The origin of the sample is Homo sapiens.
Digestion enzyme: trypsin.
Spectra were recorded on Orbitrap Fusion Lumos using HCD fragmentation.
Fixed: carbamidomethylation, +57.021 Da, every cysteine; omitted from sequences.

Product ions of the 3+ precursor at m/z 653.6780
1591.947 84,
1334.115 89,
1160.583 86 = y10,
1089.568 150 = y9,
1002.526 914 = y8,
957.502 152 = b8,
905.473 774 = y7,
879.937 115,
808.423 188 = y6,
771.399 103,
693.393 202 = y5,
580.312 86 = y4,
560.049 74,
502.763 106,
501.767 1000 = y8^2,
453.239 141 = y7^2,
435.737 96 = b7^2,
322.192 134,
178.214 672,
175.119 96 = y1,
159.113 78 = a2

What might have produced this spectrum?
VSK[GG]ELQASPPDLYIER
Confidence: 0.99

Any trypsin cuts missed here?
None.